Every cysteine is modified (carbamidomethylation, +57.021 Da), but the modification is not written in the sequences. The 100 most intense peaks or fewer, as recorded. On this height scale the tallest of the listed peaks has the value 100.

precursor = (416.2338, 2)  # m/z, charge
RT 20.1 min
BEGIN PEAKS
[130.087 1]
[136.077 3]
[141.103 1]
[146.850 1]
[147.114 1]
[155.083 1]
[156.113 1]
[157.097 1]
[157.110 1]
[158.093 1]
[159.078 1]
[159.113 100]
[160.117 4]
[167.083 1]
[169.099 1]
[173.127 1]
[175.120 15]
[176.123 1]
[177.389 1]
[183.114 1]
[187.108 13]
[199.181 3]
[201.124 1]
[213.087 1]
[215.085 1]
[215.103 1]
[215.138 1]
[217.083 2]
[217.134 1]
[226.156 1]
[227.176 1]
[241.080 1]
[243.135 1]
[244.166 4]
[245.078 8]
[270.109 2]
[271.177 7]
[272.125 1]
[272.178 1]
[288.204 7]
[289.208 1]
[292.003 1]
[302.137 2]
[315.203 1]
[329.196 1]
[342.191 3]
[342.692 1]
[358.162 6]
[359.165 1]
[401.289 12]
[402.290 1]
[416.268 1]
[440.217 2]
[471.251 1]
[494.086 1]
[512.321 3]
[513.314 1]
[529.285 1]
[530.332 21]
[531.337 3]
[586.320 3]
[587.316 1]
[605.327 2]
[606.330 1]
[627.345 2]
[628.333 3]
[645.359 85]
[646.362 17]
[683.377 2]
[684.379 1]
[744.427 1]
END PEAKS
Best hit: SVDEIIR
Match confidence: 99%
Molecular formula: C35H62N10O13
Calculated mass: 830.4498 Da
Precursor mass error: +3.9 ppm
Share of listed intensity explained: 88%
Bond coverage: 6 of 6
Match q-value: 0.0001
Organism: Mus musculus
Annotated peaks: 157.110 is y1-18; 158.093 is y1-17; 159.113 is a2; 160.117 is a2+i; 169.099 is b2-18; 175.120 is y1; 176.123 is y1+i; 187.108 is b2; 199.181 is int. II-28; 215.103 is int. VD; 215.138 is int. EI-28; 217.083 is int. DE-28; 227.176 is int. II; 243.135 is int. EI; 245.078 is int. DE; 271.177 is y2-17; 272.178 is y2-17+i; 288.204 is y2; 289.208 is y2+i; 302.137 is b3; 358.162 is int. DEI; 359.165 is int. DEI+i; 401.289 is y3; 402.290 is y3+i; 512.321 is y4-18; 530.332 is y4; 531.337 is y4+i; 627.345 is y5-18; 628.333 is y5-17; 645.359 is y5; 646.362 is y5+i; 744.427 is y6

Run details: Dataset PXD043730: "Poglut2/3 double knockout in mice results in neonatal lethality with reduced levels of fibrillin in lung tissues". The sample was prepared from Mus musculus. The enzyme used for digestion was trypsin. Acquired on Q Exactive with HCD.